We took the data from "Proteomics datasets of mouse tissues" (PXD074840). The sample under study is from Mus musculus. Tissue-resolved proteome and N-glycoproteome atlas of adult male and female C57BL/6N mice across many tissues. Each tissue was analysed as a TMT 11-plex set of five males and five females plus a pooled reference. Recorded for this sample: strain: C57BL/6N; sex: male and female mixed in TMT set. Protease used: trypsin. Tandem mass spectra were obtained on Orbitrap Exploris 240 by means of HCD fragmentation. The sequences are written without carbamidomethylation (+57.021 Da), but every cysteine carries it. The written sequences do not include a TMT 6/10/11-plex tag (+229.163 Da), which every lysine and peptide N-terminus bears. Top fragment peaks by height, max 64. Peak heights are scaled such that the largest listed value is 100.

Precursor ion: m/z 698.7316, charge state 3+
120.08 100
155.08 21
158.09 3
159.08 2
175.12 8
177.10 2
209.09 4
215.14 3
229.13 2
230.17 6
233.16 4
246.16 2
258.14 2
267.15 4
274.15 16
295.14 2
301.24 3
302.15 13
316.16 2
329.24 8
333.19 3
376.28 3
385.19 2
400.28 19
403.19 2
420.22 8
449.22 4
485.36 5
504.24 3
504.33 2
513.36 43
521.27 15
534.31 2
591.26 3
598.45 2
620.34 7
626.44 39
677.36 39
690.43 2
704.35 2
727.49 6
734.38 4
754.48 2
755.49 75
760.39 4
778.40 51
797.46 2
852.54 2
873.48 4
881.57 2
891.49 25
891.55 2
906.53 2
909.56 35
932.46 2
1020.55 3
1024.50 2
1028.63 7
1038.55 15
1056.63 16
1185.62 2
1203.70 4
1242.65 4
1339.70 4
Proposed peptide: VAIIEPGFFLTGVTSSAR
Chance of being right: 99%
Chemical formula: C94[13C]4H157N22[15N]O27
Precursor error: +0.3 ppm
Share of listed intensity explained: 92%
Bond coverage: 17 of 17
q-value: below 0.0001
Neutral mass: 2093.173 Da
Stretches of unproven order: none
Matched peaks:
  120.08 F immonium
  155.08 internal-PG
  158.09 y1-NH3+
  159.08 internal-TG
  175.12 y1+
  215.14 internal-LT
  229.13 y2-NH3+
  230.17 tag ion
  246.16 y2+
  258.14 internal-TGV
  267.15 internal-FF-CO
  295.14 internal-FF
  301.24 a1+
  302.15 internal-PGF
  316.16 y3-NH3+
  329.24 b1+
  333.19 y3+
  400.28 b2+
  403.19 y4-NH3+
  420.22 y4+
  449.22 internal-PGFF
  485.36 a3+
  504.24 y5-NH3+
  513.36 b3+
  521.27 y5+
  598.45 a4+
  620.34 y6+
  626.44 b4+
  677.36 y7+
  727.49 a5+
  755.49 b5+
  760.39 y8-H2O+
  778.40 y8+
  852.54 b6+
  873.48 y9-H2O+
  881.57 a7+
  891.49 y9+
  891.55 b7-H2O+
  909.56 b7+
  1020.55 y10-H2O+
  1028.63 a8+
  1038.55 y10+
  1056.63 b8+
  1185.62 y11+
  1203.70 b9+
  1242.65 y12+
  1339.70 y13+